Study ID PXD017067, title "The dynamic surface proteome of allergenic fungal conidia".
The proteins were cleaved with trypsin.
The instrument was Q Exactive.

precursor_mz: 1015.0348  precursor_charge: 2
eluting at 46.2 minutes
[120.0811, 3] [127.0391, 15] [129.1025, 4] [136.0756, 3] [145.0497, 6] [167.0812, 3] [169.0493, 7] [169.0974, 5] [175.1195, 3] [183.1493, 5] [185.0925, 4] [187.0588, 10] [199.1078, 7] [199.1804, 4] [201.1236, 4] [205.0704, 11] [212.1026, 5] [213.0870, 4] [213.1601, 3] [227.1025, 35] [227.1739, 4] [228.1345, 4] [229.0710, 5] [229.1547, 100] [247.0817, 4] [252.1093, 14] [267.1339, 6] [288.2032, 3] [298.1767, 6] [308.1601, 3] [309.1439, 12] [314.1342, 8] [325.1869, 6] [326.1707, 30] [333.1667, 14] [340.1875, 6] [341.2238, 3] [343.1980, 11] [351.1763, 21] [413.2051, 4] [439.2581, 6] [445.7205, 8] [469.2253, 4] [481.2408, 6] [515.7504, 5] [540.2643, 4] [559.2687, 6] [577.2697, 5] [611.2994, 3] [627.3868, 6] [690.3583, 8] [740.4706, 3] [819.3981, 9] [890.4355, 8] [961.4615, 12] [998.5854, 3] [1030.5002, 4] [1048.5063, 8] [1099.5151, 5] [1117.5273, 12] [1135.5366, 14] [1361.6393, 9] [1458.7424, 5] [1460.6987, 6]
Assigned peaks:
* 229.1547 = y2+
* 227.1025 = int. PE
* 326.1707 = y3-NH3+
* 351.1763 = b3+
* 1135.5366 = b11+
* 333.1667 = b3-H2O+
* 252.1093 = b2+
* 1117.5273 = b11-H2O+
* 343.1980 = y3+
* 819.3981 = b7+
* 1361.6393 = b13+
* 690.3583 = b6+
* 890.4355 = b8+
* 314.1342 = int. SPE
* 1048.5063 = b10+
* 199.1078 = int. PE-CO
* 1460.6987 = b14+
* 340.1875 = int. PEI
* 481.2408 = b9++
* 325.1869 = y3-H2O+
* 439.2581 = y4-NH3+
* 577.2697 = b5+
* 515.7504 = b10-H2O++
* 212.1026 = int. NP
* 228.1345 = int. LN
* 199.1804 = int. IL-CO
* 1030.5002 = b10-H2O+
* 540.2643 = int. PEIEA
* 227.1739 = int. IL
* 185.0925 = int. SP
* 413.2051 = int. SPEV
* 611.2994 = int. PEIEAA
* 167.0812 = int. SP-H2O
* 213.1601 = int. VI
Sequence: HNVPEIEAASSPEVILNPL
Probability: 99%
Modified residues: none | Chemical formula: C90H145N23O30 | Precursor mass error: +1.1 ppm | Cleavages seen: 13 of 18 | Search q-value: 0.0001 | Precursor neutral mass: 2028.055 Da